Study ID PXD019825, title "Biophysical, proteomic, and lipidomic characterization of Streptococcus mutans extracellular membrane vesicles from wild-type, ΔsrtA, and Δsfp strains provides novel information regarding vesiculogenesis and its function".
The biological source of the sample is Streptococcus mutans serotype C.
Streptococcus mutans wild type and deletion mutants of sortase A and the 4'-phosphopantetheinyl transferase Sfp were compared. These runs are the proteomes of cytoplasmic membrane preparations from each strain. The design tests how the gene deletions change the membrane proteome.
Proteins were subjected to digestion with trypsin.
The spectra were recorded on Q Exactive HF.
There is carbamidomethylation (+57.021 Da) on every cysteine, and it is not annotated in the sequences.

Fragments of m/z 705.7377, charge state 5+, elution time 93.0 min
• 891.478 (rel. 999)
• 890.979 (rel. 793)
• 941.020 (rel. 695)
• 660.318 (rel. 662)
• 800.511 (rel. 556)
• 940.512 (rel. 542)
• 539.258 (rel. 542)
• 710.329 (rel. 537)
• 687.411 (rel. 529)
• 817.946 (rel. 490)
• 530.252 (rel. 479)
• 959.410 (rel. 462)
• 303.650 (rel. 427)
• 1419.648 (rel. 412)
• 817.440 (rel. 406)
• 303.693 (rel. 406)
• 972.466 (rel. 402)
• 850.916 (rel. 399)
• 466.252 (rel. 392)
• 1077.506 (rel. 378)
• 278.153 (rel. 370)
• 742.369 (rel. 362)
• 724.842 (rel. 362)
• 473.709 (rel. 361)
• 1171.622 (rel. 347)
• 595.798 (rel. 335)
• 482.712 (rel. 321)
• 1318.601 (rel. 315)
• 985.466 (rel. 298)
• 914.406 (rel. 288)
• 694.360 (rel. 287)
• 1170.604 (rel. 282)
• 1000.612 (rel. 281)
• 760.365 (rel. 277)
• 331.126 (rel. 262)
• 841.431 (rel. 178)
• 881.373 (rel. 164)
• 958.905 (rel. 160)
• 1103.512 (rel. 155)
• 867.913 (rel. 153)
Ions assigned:
742.369,y6
841.431,y7
972.466,y8
1103.512,y9
1318.601,y12
1419.648,y13
710.329,y13++
482.712,b9++
1077.506,b10
539.258,b10++
595.798,b11++
660.318,b12++
724.842,b13++
473.709,b9-H2O++
530.252,b10-H2O++
Best candidate: TQSHHANTSLLEELTENTVTGGTMMVNHCLAK [0.90]
Modifications: only the fixed ones
Matched intensity: 36%
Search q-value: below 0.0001
Measured neutral mass: 3523.652 Da
Order taken from the database: T1-S9, L14-V19, G21-T23, N27-K32